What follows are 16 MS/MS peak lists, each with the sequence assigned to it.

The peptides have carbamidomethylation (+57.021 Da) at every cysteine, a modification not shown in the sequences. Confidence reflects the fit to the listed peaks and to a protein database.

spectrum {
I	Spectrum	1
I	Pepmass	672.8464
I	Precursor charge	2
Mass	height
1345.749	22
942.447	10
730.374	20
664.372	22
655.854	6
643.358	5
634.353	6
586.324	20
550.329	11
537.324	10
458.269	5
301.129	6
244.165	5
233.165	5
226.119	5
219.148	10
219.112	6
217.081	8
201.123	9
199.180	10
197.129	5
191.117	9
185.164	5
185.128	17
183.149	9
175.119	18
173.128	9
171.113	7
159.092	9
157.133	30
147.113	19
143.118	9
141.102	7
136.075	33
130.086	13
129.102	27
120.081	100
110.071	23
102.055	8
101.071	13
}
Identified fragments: 147.11 (y1 +K), 942.45 (y8), 185.13 (b2 +AL), 129.10 (y1-H2O), 130.09 (y1-NH3), 157.13 (a2), 102.06 (imm. E), 120.08 (imm. F)
Proposed peptide: ALFASDEFFAVK, probability 0.90

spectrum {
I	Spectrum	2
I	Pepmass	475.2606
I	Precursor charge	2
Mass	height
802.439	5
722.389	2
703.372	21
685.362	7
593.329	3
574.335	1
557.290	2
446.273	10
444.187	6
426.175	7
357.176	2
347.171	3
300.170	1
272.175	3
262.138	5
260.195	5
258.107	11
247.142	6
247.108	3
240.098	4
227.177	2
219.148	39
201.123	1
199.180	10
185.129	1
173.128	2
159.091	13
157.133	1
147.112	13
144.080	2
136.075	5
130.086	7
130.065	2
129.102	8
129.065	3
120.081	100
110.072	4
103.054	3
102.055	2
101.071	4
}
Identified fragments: 147.11 (y1 +K), 260.20 (y2 +L), 446.27 (y3 +W), 574.34 (y4 +Q), 703.37 (y5 +E), 802.44 (y6 +V), 247.14 (b2 +FV), 129.10 (y1-H2O), 130.09 (y1-NH3), 685.36 (y5-H2O), 219.15 (a2), 240.10 (EQ-H2O internal), 258.11 (EQ internal), 272.18 (WL-CO internal), 300.17 (WL internal), 357.18 (VEQ internal), 426.18 (EQW-H2O internal), 444.19 (EQW internal), 101.07 (imm. Q), 102.06 (imm. E), 120.08 (imm. F), 159.09 (imm. W)
Proposed peptide: FVEQWLK, probability 0.99

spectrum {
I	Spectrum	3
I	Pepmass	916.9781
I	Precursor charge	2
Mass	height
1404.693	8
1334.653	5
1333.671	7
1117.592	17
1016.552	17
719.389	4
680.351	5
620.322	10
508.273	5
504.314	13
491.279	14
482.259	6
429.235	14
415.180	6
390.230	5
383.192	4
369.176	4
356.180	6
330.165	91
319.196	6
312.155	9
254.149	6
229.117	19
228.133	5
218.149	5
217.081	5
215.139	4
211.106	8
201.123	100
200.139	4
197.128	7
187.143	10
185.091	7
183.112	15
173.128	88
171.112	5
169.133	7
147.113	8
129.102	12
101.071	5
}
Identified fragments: 147.11 (y1 +K), 218.15 (y2 +A), 319.20 (y3 +T), 390.23 (y4 +A), 491.28 (y5 +T), 620.32 (y6 +E), 719.39 (y7 +V), 1016.55 (y10 +TPV), 1117.59 (y11 +T), 1333.67 (y13 +DT), 201.12 (b2 +TV), 330.17 (b3 +E), 429.24 (b4 +V), 129.10 (y1-H2O), 200.14 (y2-H2O), 183.11 (b2-H2O), 312.16 (b3-H2O), 482.26 (b5-H2O), 173.13 (a2), 169.13 (PV-CO internal), 171.11 (VA internal), 197.13 (PV internal), 211.11 (VE-H2O internal), 217.08 (DT internal), 229.12 (VE internal), 415.18 (EVAD internal)
Proposed peptide: TVEVADTTTPVVETATAK, probability 0.99

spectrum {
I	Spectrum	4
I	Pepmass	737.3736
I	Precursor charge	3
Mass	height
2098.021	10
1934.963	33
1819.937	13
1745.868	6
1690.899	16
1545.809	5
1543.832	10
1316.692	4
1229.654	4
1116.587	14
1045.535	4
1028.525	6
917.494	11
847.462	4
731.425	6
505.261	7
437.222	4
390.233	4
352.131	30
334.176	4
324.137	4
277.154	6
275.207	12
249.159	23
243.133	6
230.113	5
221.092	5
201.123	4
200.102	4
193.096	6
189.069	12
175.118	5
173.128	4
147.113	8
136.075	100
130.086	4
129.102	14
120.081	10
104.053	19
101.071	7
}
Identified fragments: 147.11 (y1 +K), 275.21 (y2 +K), 390.23 (y3 +D), 505.26 (y4 +D), 731.43 (y6 +LL), 917.49 (y8 +AD), 1045.54 (y9 +Q), 1116.59 (y10 +A), 1229.65 (y11 +L), 1316.69 (y12 +S), 1545.81 (y14 +TQ), 1745.87 (y16 +EA), 189.07 (b2 +MG), 352.13 (b3 +Y), 129.10 (y1-H2O), 130.09 (y1-NH3), 1028.53 (y9-NH3), 324.14 (a3), 173.13 (SL-CO internal), 193.10 (GY-CO internal), 200.10 (AQ internal), 201.12 (SL internal), 221.09 (GY internal), 230.11 (TQ internal), 243.13 (LE internal), 249.16 (YL-CO internal), 277.15 (YL internal), 334.18 (GYL internal), 101.07 (imm. Q), 104.05 (imm. M), 136.08 (imm. Y)
Proposed peptide: MGYLEATQSLAQADLLDDKK, probability 0.99

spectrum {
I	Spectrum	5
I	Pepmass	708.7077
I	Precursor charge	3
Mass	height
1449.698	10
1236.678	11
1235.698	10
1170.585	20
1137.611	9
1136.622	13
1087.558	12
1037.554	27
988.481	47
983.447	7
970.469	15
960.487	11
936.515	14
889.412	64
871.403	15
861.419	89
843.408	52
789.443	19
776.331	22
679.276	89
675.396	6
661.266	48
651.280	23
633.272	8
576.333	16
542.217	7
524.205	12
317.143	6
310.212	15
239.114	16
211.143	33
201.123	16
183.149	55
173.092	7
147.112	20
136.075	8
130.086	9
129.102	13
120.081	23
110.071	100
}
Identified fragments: 147.11 (y1 +K), 576.33 (y6), 675.40 (y7 +V), 789.44 (y8 +N), 936.52 (y9 +F), 1037.55 (y10 +T), 1136.62 (y11 +V), 1235.70 (y12 +V), 239.11 (b2 +HT), 542.22 (b5 +DST), 679.28 (b6 +H), 776.33 (b7 +P), 889.41 (b8 +I), 988.48 (b9 +V), 1087.56 (b10 +V), 1449.70 (b13 +TFN), 129.10 (y1-H2O), 130.09 (y1-NH3), 524.21 (b5-H2O), 661.27 (b6-H2O), 871.40 (b8-H2O), 970.47 (b9-H2O), 1170.59 (b11-H2O), 651.28 (a6), 861.42 (a8), 960.49 (a9), 173.09 (AT internal), 183.15 (PI-CO internal), 201.12 (VT internal), 211.14 (PI internal), 310.21 (PIV internal), 317.14 (GSAT internal), 110.07 (imm. H), 120.08 (imm. F)
Proposed peptide: HTDSTHPIVVTFNVGSATIK, probability 0.99

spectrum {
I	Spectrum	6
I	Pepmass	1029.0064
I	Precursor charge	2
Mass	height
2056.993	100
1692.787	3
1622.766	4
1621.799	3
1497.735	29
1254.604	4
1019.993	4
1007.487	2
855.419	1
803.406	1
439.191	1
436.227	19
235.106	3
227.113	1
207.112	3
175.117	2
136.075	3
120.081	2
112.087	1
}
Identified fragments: 175.12 (y1 +R), 436.23 (y4 +GFG), 1254.60 (y12), 1497.74 (y14 +SR), 855.42 (y16^2 +PD), 235.11 (b2 +AY), 803.41 (b7), 1621.80 (b15), 1692.79 (y16-NH3), 207.11 (a2), 1019.99 (p-H2O^2), 2056.99 (p), 112.09 (imm. R-NH3), 120.08 (imm. F), 136.08 (imm. Y)
Proposed peptide: AYLPDSRPYATLGTDGFGR, probability 0.90

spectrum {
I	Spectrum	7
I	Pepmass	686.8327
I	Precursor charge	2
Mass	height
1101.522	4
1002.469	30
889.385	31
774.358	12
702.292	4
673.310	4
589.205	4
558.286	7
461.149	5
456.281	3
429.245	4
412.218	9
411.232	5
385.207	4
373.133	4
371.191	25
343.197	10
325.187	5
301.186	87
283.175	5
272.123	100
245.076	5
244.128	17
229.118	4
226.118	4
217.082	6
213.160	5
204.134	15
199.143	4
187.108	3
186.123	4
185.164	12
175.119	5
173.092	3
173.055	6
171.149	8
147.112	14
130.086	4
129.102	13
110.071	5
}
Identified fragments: 147.11 (y1 +K), 204.13 (y2 +G), 301.19 (y3 +P), 429.25 (y4 +Q), 558.29 (y5 +E), 673.31 (y6 +D), 774.36 (y7 +T), 889.39 (y8 +D), 1002.47 (y9 +I), 173.06 (b2 +GD), 272.12 (b3 +V), 371.19 (b4 +V), 129.10 (y1-H2O), 130.09 (y1-NH3), 186.12 (y2-H2O), 187.11 (y2-NH3), 283.18 (y3-H2O), 411.23 (y4-H2O), 412.22 (y4-NH3), 244.13 (a3), 343.20 (a4), 171.15 (VV-CO internal), 185.16 (VI-CO internal), 199.14 (VV internal), 213.16 (VI internal), 217.08 (DT internal), 226.12 (QP internal), 229.12 (ID internal), 245.08 (DE internal), 373.13 (DEQ internal), 461.15 (DTDE internal)
Proposed peptide: GDVVIDTDEQPGK, probability 0.99

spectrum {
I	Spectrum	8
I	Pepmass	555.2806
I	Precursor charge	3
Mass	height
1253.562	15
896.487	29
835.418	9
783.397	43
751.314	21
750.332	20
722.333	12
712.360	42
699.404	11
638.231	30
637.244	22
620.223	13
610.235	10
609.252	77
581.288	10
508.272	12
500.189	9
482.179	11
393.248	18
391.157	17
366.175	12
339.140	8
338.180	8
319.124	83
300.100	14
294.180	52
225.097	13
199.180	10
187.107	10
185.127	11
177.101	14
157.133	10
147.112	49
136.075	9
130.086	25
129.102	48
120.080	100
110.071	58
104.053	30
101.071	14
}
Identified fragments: 147.11 (y1 +K), 294.18 (y2 +F), 393.25 (y3 +V), 508.27 (y4 +D), 712.36 (y6 +GF), 783.40 (y7 +A), 896.49 (y8 +L), 129.10 (y1-H2O), 130.09 (y1-NH3), 300.10 (b3-NH3), 500.19 (b5-H2O), 637.24 (b6-H2O), 638.23 (b6-NH3), 319.12 (b6-H2O^2), 750.33 (b7-H2O), 751.31 (b7-NH3), 1253.56 (b12-H2O), 101.07 (a1), 157.13 (LA-CO internal), 185.13 (LA internal), 225.10 (SH internal), 338.18 (SHL internal), 339.14 (NSH internal), 391.16 (AGFD internal), 104.05 (imm. M), 110.07 (imm. H), 120.08 (imm. F)
Proposed peptide: QGMNSHLLAGFDVFK, probability 0.99

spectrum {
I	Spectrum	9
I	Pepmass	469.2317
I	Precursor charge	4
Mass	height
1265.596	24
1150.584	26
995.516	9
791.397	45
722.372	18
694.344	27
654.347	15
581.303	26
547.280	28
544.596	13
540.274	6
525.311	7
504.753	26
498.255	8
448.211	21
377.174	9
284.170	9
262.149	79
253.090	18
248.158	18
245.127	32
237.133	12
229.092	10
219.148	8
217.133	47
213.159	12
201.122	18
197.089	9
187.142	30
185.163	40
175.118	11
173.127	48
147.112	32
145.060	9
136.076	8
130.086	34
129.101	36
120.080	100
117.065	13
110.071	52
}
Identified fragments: 147.11 (y1 +K), 248.16 (y2 +T), 448.21 (y7^2), 504.75 (y8^2 +L), 540.27 (y9^2 +A), 1150.58 (y10 +A), 1265.60 (y11 +D), 145.06 (b2 +GS), 129.10 (y1-H2O), 130.09 (y1-NH3), 117.07 (a2), 110.07 (imm. H), 120.08 (imm. F)
Proposed peptide: GSVHDIDAALRDDNFTK, probability 0.99

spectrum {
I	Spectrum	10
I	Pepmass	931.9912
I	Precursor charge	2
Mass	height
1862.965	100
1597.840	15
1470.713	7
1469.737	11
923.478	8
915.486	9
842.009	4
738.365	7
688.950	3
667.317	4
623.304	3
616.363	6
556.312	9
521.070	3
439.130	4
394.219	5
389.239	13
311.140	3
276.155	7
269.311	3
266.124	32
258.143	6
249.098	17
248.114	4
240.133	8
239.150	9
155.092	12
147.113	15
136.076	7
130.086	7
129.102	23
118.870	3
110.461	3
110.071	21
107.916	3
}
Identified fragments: 147.11 (y1 +K), 276.16 (y2 +E), 389.24 (y3 +I), 616.36 (y6 +GGI), 1469.74 (y14), 1597.84 (y15 +K), 266.12 (b2 +HQ), 394.22 (b3 +K), 129.10 (y1-H2O), 130.09 (y1-NH3), 258.14 (y2-H2O), 248.11 (b2-H2O), 249.10 (b2-NH3), 923.48 (p-NH3^2), 1862.97 (p), 110.07 (imm. H)
Proposed peptide: HQKPNQQTGVEGGIIEK, probability 0.90

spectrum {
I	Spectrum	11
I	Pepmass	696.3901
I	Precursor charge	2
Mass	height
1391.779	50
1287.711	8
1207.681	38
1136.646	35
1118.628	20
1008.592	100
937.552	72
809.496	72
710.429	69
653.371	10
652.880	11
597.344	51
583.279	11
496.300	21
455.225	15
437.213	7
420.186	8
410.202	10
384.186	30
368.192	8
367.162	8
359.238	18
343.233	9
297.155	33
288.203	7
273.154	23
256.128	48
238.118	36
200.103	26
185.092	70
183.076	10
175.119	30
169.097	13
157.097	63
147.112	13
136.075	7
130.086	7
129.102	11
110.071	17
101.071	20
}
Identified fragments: 175.12 (y1 +R), 288.20 (y2 +I), 359.24 (y3 +A), 496.30 (y4 +H), 597.34 (y5 +T), 710.43 (y6 +I), 809.50 (y7 +V), 937.55 (y8 +Q), 1008.59 (y9 +A), 1136.65 (y10 +Q), 1207.68 (y11 +A), 652.88 (y12^2 +P), 185.09 (b2 +SP), 256.13 (b3 +A), 384.19 (b4 +Q), 455.23 (b5 +A), 583.28 (b6 +Q), 1118.63 (y10-H2O), 1287.71 (y12-NH3), 238.12 (b3-H2O), 367.16 (b4-NH3), 437.21 (b5-H2O), 157.10 (a2), 1391.78 (p), 169.10 (PA internal), 200.10 (AQ internal), 297.16 (PAQ internal), 368.19 (PAQA internal), 101.07 (imm. Q), 110.07 (imm. H)
Proposed peptide: SPAQAQVITHAIR, probability 0.99

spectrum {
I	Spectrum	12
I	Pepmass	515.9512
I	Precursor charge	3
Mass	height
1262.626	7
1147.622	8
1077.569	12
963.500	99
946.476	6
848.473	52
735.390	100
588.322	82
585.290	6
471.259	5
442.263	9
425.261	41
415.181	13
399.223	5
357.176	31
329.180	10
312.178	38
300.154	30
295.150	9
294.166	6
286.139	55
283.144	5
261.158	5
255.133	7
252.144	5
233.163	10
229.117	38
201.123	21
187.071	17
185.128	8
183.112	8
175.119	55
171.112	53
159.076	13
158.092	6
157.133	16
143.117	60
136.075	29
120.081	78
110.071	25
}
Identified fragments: 175.12 (y1 +R), 312.18 (y2 +H), 425.26 (y3 +L), 588.32 (y4 +Y), 735.39 (y5 +F), 848.47 (y6 +L), 963.50 (y7 +D), 1147.62 (y9 +AI), 171.11 (b2 +LG), 399.22 (b4 +LD), 158.09 (y1-NH3), 294.17 (y2-H2O), 295.15 (y2-NH3), 946.48 (y7-NH3), 143.12 (a2), 157.13 (AI-CO internal), 159.08 (DA-CO internal), 185.13 (AI internal), 187.07 (DA internal), 201.12 (LD-CO internal), 229.12 (LD internal), 233.16 (LF-CO internal), 261.16 (LF internal), 286.14 (GLD internal), 300.15 (LDA internal), 357.18 (GLDA internal), 415.18 (DAID internal), 110.07 (imm. H), 120.08 (imm. F), 136.08 (imm. Y)
Proposed peptide: LGLDAIDLFYLHR, probability 0.99

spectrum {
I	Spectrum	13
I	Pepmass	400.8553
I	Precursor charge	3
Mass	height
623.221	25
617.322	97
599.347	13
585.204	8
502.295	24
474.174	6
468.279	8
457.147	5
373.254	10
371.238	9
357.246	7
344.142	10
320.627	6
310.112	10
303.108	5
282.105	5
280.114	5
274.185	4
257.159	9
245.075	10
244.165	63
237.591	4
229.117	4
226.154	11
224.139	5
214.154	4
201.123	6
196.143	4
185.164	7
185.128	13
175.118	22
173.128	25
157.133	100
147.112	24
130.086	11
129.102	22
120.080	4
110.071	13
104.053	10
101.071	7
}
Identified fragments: 147.11 (y1 +K), 244.17 (y2 +P), 357.25 (y3 +I), 310.11 (b3 +DGH), 457.15 (b4 +M[Oxidation]), 585.20 (b5 +Q), 129.10 (y1-H2O), 130.09 (y1-NH3), 226.15 (y2-H2O), 468.28 (y4-NH3), 101.07 (imm. Q), 104.05 (imm. M), 110.07 (imm. H)
Proposed peptide: DGHM[Oxidation]QMQIPK, probability 0.98

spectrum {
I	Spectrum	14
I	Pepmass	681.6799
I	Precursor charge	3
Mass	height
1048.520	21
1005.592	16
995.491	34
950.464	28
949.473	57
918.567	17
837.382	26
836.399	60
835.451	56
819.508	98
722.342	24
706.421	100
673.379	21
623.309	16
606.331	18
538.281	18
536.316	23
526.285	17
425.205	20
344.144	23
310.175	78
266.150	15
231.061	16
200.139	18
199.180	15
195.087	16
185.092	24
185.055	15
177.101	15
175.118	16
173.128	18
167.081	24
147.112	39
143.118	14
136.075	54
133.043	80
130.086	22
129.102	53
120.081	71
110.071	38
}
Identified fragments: 147.11 (y1 +K), 310.18 (y2 +Y), 425.21 (y3 +D), 538.28 (y4 +L), 835.45 (y7 +PSI), 995.49 (y8 +C), 231.06 (b2 +DD), 344.14 (b3 +L), 722.34 (b7), 836.40 (b8 +N), 949.47 (b9 +L), 129.10 (y1-H2O), 130.09 (y1-NH3), 167.08 (PS-H2O internal), 185.09 (PS internal), 195.09 (GH internal), 526.29 (PSILD internal), 110.07 (imm. H), 133.04 (imm. C(cam)), 136.08 (imm. Y)
Proposed peptide: DDLIGHANLVCPSILDYK, probability 0.99

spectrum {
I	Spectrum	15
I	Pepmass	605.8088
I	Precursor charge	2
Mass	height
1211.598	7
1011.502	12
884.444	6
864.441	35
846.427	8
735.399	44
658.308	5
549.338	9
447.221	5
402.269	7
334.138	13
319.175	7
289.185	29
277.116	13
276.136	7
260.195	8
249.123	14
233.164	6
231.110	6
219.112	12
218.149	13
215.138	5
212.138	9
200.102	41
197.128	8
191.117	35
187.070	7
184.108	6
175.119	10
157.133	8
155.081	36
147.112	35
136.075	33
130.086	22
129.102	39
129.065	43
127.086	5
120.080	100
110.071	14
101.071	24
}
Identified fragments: 147.11 (y1 +K), 218.15 (y2 +A), 289.19 (y3 +A), 402.27 (y4 +I), 549.34 (y5 +F), 735.40 (y7 +GE), 864.44 (y8 +E), 1011.50 (y9 +F), 129.07 (b2 +GA), 200.10 (b3 +A), 129.10 (y1-H2O), 130.09 (y1-NH3), 846.43 (y8-H2O), 101.07 (a2), 187.07 (EG internal), 191.12 (AF-CO internal), 219.11 (AF internal), 249.12 (FE-CO internal), 277.12 (FE internal), 334.14 (FEG internal), 447.22 (GEFI internal), 120.08 (imm. F)
Proposed peptide: GAAFEGEFIAAK, probability 0.99

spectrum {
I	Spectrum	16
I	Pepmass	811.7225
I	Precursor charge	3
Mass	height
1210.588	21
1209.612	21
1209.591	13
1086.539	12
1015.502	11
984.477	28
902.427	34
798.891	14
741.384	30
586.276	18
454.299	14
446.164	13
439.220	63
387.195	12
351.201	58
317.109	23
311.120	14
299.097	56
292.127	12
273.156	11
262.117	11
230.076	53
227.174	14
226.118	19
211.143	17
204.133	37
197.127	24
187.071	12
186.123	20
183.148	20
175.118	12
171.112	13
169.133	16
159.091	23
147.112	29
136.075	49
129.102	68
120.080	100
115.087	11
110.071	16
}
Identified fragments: 147.11 (y1 +K), 204.13 (y2 +G), 351.20 (y3 +F), 741.38 (y7), 984.48 (y9 +GW), 1209.61 (y11 +PQ), 230.08 (b2 +DN), 317.11 (b3 +S), 129.10 (y1-H2O), 186.12 (y2-H2O), 299.10 (b3-H2O), 446.16 (b4-H2O), 171.11 (AV internal), 226.12 (PQ internal), 262.12 (NF internal), 273.16 (SGK internal), 292.13 (FSG internal), 387.20 (SGKN internal), 120.08 (imm. F), 136.08 (imm. Y), 159.09 (imm. W)
Proposed peptide: DNSFLNFSGKNPQGWGYAVFGK, probability 0.90

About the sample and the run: Proteolysis: trypsin. The instrument in this experiment was Q Exactive. Fragment m/z values are singly charged equivalents where a charge could be assigned, and as recorded otherwise.